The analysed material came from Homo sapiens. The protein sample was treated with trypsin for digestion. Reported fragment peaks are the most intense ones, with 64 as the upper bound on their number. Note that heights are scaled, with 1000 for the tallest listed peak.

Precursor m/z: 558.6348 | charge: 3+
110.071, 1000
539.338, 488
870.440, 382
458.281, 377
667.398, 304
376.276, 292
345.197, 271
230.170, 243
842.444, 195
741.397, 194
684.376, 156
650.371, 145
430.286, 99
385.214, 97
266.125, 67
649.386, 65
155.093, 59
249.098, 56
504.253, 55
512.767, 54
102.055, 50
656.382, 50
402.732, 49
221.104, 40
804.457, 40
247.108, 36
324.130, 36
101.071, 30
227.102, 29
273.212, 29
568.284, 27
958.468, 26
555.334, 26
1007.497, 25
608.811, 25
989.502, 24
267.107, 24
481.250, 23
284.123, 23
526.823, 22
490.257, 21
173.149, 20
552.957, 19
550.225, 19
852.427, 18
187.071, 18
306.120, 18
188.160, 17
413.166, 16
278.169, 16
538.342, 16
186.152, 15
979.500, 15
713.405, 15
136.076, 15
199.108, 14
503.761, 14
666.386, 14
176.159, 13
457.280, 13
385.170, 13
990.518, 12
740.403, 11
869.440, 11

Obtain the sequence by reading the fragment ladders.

The precursor ion at m/z 558.6348 carries charge 3+, so its neutral mass is 1672.883 Da.

y series (read from the C-terminus; start 19.018, water plus a proton):
y1 376.276: +357.258 = K(+229.16)
y2 539.338: +163.062 = Y
y3 667.398: +128.060 = Q
y4 804.457: +137.059 = H
y ion 990.518: +186.061 = a gap consistent with W, or A + D, or E + G
From: last y ion; to: whole peptide (MH+); difference: 683.37 = an unread stretch

b series from the N-terminal end, starting value H+ (1.007):
b1 345.197: +344.190 = D with the terminal +229.16
b2 458.281: +113.084 = L/I
b3 555.334: +97.053 = P
b4 684.376: +129.042 = E
b5 741.397: +57.021 = G
b6 870.440: +129.043 = E
b7 1007.497: +137.057 = H
Between the last b ion and the whole peptide (MH+ - H2O): 648.38 = an unread stretch

[+229.1629]-DLPEGEHQYK[+229.1629] is the matched peptide, and its calculated mass is 1672.883 Da. Telling L from I takes more than these masses.

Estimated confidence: high, 99%
Peak assignments: immonium Q (101.071), immonium E (102.055), immonium H (110.071), immonium Y (136.076), EG internal (187.071), PE-CO internal (199.108), PE internal (227.102), tag ion (230.170), EH-H2O internal (249.098), HQ internal (266.125), EH internal (267.107), PEG internal (284.123), GEH-H2O internal (306.120), GEH internal (324.130), b1 (345.197), y1 (376.276), y4++ (402.732), PEGE internal (413.166), a2 (430.286), b2 (458.281), b7++ (504.253), y2 (539.338), PEGEH internal (550.225), precursor-NH3+++ (552.957), b3 (555.334), b8++ (568.284), y8++ (608.811), y3-H2O (649.386), y3-NH3 (650.371), a4 (656.382), y3 (667.398), b4 (684.376), a5 (713.405), b5 (741.397), y4 (804.457), a6 (842.444), b6-H2O (852.427), b6 (870.440), a7 (979.500), y6 (990.518), b7 (1007.497)